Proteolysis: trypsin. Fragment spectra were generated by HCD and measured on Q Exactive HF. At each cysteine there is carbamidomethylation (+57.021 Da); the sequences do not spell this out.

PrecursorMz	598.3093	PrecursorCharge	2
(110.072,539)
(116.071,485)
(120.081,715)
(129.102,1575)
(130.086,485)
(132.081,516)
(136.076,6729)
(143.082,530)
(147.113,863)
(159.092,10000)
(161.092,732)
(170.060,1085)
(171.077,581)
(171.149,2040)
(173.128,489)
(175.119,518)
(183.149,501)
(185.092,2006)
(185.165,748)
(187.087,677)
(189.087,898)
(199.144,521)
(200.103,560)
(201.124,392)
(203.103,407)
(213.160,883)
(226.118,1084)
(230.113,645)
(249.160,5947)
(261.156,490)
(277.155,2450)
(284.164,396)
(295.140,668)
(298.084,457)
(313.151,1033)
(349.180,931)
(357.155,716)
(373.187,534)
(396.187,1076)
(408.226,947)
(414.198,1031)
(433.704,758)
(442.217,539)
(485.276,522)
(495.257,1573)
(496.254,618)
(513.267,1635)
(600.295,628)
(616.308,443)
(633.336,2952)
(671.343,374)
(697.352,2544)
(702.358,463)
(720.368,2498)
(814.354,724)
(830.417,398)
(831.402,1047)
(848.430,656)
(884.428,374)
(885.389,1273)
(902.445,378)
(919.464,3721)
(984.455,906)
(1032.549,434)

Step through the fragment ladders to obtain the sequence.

Neutral mass 1194.604 Da (precursor m/z 598.3093, 2+).

y ions read from the C-terminal end; the starting point is water plus a proton (19.018):
y1 147.113: +128.095 = K
y2 261.156: +114.043 = N
y3 408.226: +147.070 = F
y5 633.336: +225.110 = a gap that may be P + Q (this step gives no order)
y6 720.368: +87.032 = S
y7 848.430: +128.062 = Q
y8 919.464: +71.034 = A
y9 1032.549: +113.085 = L/I
Subtract the last y ion from the whole peptide (MH+): 163.06 = Y

These singly charged ions give only part of the sequence: YLAQS<gap 225.110>FNK. L stands for leucine or isoleucine, which have the same mass.

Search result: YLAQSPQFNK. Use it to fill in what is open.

The gap of 225.110 is PQ, calculated 225.111.
Whole peptide: calculated 1194.603 Da, measured 1194.604.

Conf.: 99%
Annotation: y1 +K 147.113; y2 +N 261.156; y3 +F 408.226; y5 +PQ 633.336; y6 +S 720.368; y7 +Q 848.430; y8 +A 919.464; y9 +L 1032.549; b2 +YL 277.155; y1-H2O 129.102; y1-NH3 130.086; y5-NH3 616.308; y6-H2O 702.358; y7-H2O 830.417; y7-NH3 831.402; y8-NH3 902.445; a2 249.160; int. QSP-H2O 295.140; int. QSP 313.151; int. PQF 373.187; immonium F 120.081; immonium Y 136.076